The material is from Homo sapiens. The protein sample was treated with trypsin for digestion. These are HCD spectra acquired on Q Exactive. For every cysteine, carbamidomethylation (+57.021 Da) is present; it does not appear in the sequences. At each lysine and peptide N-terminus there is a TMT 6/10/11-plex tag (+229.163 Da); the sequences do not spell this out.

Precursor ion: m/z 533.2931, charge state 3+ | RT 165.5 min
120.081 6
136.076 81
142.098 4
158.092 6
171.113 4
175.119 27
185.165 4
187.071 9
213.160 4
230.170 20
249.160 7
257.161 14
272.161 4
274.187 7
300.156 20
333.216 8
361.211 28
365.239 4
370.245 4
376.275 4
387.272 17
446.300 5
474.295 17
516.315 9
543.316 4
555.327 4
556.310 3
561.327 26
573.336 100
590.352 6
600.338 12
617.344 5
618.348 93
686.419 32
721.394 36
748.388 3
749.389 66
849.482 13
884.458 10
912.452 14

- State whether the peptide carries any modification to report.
  Nope.

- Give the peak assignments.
  - immonium Y, 136.076
- y1-NH3, 158.092
- internal LG, 171.113
- y1, 175.119
- internal IV-CO, 185.165
- internal GE, 187.071
- internal IV, 213.160
- cleaved tag, 230.170
- y2-NH3, 257.161
- y2, 274.187
- internal LGE, 300.156
- a1, 333.216
- b1, 361.211
- y3-NH3, 370.245
- y3, 387.272
- a2, 446.300
- b2, 474.295
- y4, 516.315
- b3-H2O, 543.316
- y5-H2O, 555.327
- y5-NH3, 556.310
- b3, 561.327
- y5, 573.336
- a4, 590.352
- b4-H2O, 600.338
- b4, 618.348
- y6, 686.419
- a5, 721.394
- b5, 749.389
- y7, 849.482
- a6, 884.458
- b6, 912.452

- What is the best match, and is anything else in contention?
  {"MISGMYLGEIVR": "99%"}

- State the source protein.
  Hexokinase-3 (HK3, P52790), residues 750 to 761; number of other genes with the same peptide: 2.

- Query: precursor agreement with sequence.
  m/z calculated: 533.2930. Resulting error: +0.3 ppm.

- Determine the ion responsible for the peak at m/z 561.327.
  What appears at m/z 561.327 is b3, namely the first 3 residues (MIS), charge 1+.

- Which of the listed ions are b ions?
  b1, b2, b3, b4, b5 and b6.